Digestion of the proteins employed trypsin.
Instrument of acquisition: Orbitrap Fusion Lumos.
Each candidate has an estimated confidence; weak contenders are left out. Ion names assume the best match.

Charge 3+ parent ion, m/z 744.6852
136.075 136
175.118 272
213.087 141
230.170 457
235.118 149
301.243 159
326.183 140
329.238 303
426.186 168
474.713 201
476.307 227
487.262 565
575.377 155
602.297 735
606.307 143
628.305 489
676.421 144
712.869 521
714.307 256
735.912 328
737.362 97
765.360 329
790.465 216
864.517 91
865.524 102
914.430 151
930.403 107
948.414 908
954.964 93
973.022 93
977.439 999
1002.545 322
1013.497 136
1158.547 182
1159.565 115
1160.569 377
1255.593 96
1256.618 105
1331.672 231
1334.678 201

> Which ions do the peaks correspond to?
y(1) +R (175.118), y(6) (714.307), y(7)^2 +H (426.186), y(8) +P (948.414), y(8)^2 (474.713), y(10) +PI (1158.547), y(11) +P (1255.593), y(11)^2 (628.305), b(4) (602.297), b(5) +Y (765.360), b(7) +PD (977.439), y(8)-H2O (930.403), a(5) (737.362), int PD (213.087), int PH (235.118), Y immonium (136.075), cleaved tag (230.170)

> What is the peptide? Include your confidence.
(+229.16)-GAEDYPDPPIPHSYSSDR
Assignment confidence: almost certain, 99%

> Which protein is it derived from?
Sorbin and SH3 domain containing 2 (SORBS2, A0ABI7X4B2), residues 1407 to 1424.